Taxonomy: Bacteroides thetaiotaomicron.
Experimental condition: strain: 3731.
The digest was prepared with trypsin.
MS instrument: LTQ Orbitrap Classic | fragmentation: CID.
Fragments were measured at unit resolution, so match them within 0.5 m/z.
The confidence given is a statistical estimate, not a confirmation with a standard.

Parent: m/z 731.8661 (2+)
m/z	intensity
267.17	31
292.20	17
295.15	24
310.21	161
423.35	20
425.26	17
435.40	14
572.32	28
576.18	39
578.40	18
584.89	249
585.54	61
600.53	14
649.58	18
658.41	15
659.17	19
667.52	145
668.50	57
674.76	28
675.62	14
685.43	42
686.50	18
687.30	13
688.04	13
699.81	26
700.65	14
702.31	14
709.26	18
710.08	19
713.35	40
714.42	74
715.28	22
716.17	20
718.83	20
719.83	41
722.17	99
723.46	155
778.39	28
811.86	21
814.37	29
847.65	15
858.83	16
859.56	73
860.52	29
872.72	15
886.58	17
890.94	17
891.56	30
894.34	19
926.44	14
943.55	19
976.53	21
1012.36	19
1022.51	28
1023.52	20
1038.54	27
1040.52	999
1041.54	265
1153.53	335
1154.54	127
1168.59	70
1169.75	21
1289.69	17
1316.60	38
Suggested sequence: FFKPEEIFDYK, 0.99
Molecular formula: C73H99N13O19 | Precursor error: -0.3 ppm | Share of listed intensity explained: 64% | Bonds covered: 8 of 10 | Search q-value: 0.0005 | Organism: Bacteroides thetaiotaomicron | Precursor neutral mass: 1461.718 Da
Fragment ions: 310.21 (y2) | 572.32 (y4) | 685.43 (y5) | 814.37 (y6) | 1040.52 (y8) | 1168.59 (y9) | 584.89 (y9^2) | 295.15 (b2) | 778.39 (b6) | 891.56 (b7) | 1038.54 (b8) | 1153.53 (b9) | 1316.60 (b10) | 1022.51 (y8-18) | 267.17 (a2) | 686.50 (y5 13C) | 1041.54 (y8 13C) | 1154.54 (b9 13C) | 1169.75 (y9 13C)